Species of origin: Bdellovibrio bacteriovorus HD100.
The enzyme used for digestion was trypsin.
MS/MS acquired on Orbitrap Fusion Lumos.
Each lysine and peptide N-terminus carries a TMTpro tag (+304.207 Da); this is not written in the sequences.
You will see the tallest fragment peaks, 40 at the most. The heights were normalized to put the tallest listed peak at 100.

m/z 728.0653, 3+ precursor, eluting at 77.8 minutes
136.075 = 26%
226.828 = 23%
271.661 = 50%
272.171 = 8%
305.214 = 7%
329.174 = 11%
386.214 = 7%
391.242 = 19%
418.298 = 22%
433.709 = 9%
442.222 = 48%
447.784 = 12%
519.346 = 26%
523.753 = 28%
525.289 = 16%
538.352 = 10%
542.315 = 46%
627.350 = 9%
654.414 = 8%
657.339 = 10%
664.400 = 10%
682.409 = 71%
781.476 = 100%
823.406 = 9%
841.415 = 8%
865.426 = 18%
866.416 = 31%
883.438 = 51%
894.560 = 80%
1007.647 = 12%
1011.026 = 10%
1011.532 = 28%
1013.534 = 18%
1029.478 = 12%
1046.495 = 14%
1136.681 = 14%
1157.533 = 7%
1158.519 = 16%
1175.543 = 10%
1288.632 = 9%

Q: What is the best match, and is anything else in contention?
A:
1. LTYVLIEYPEDGGRPR (prob. 99%)

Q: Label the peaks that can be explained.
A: immonium Y = 136.08 | y5^2 = 271.66 | y2 = 272.17 | cleaved tag = 305.21 | y6^2 = 329.17 | b1 = 418.30 | y8-NH3^2 = 433.71 | y8^2 = 442.22 | b2 = 519.35 | y9^2 = 523.75 | y5-NH3 = 525.29 | y5 = 542.32 | a3 = 654.41 | y6 = 657.34 | b3-H2O = 664.40 | b3 = 682.41 | b4 = 781.48 | y8-H2O = 865.43 | y8-NH3 = 866.42 | y8 = 883.44 | b5 = 894.56 | b6 = 1007.65 | y9-NH3 = 1029.48 | y9 = 1046.50 | b7 = 1136.68 | y10-H2O = 1157.53 | y10-NH3 = 1158.52 | y10 = 1175.54 | y11 = 1288.63

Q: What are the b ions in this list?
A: b1, b2, b3, b4, b5, b6 and b7.

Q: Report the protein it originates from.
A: Uncharacterized protein (Bd0740, Q6MPV0), residues 345 to 360.

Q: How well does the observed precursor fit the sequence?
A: Theory gives m/z 728.0658; the error is then -0.6 ppm.

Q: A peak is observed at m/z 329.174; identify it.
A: The ion observed at m/z 329.174 is y6^2. It represents the last 6 residues (DGGRPR), charge 2+.